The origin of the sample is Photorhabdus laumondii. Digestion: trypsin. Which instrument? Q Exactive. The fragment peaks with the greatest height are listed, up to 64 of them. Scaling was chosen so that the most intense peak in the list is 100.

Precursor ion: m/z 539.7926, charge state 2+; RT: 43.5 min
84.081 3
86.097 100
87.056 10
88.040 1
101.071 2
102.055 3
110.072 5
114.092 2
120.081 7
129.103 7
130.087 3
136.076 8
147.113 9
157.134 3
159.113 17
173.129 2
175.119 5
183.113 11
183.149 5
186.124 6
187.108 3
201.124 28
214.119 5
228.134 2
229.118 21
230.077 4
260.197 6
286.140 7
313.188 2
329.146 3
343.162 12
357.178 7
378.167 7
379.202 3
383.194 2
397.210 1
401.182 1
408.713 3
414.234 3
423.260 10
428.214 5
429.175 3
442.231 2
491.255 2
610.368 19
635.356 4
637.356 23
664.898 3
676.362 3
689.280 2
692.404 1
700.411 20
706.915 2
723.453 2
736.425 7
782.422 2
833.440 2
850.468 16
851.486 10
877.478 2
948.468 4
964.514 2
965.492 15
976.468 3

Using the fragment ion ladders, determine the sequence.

The precursor, m/z 539.7926 with charge state 2+, has neutral mass 1077.571 Da.

Beginning at water plus a proton (19.018), read the y ions from the C-terminus:
y1 147.113: +128.095 = K
y2 260.197: +113.084 = L/I
y3 423.260: +163.063 = Y
y5 637.356: +214.096 = a mass that would fit D + V
y6 736.425: +99.069 = V
y7 850.468: +114.043 = N
y8 965.492: +115.024 = D
From: last y ion; to: whole peptide (MH+); difference: 113.09 = L/I

For the b series, read from the N-terminus and start from a proton (1.007):
b2 229.118: +228.111 = a mass that would fit D + L/I, or E + V, or M + P
b3 343.162: +114.044 = N
b4 442.231: +99.069 = V

That gives LDNV(214.096 Da)YLK; these steps do not settle the rest. Mass does not tell L from I, so L stands for either.

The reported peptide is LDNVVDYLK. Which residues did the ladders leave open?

214.096 = VD (calculated 214.095)
Calculated mass 1077.571 Da; observed 1077.571 Da.

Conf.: 0.99
Interpreted peaks: imm K-NH3 = 84.081 | imm L/I = 86.097 | imm N = 87.056 | imm D = 88.040 | y1-H2O = 129.103 | y1-NH3 = 130.087 | imm Y = 136.076 | y1 = 147.113 | internal-NV-CO = 186.124 | a2 = 201.124 | internal-NV = 214.119 | b2 = 229.118 | internal-DN = 230.077 | y2 = 260.197 | internal-NVV = 313.188 | internal-DNV = 329.146 | b3 = 343.162 | internal-VDY = 378.167 | a4 = 414.234 | y3 = 423.260 | internal-DNVV = 428.214 | b4 = 442.231 | internal-VDYL = 491.255 | y5 = 637.356 | y6 = 736.425 | y7-NH3 = 833.440 | y7 = 850.468 | y8-NH3 = 948.468 | y8 = 965.492